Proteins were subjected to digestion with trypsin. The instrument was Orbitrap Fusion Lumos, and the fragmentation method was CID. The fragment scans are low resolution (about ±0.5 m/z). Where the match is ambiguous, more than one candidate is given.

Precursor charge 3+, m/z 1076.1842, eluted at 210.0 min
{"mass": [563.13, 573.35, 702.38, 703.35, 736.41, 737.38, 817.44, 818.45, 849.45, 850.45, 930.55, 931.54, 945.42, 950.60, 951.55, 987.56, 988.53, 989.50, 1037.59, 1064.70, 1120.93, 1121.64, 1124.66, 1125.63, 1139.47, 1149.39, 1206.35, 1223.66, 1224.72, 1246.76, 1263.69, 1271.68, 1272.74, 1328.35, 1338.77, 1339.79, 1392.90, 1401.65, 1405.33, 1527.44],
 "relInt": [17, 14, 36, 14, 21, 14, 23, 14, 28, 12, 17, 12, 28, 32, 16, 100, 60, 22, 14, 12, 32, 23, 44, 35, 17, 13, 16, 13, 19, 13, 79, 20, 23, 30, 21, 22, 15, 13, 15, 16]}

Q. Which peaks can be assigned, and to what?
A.
y5 573.35
y6 +E 702.38
y7 +D 817.44
y8 +L 930.55
y9 +G 987.56
y10 +H 1124.66
y11 +F 1271.68
y16++ 945.42
y20++ 1139.47
b4 736.41
b6 +LT 950.60
b7 +S 1037.59
b9 +GE 1223.66
b10 +D 1338.77
b17++ 1120.93
b18++ +G 1149.39
b5 or b13++ 849.45
y6 isotope 703.35
y7 isotope 818.45
y8 isotope 931.54
b6 isotope 951.55
y9 isotope 988.53
y10 isotope 1125.63
b10 isotope 1339.79

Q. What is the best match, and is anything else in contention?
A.
- (tmt)-TLYELTSGEDTEEEEFHGLDEATLLR, probability 99%

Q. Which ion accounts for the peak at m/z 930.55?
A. The ion observed at m/z 930.55 is y8. It represents the last 8 residues (LDEATLLR), charge 1+.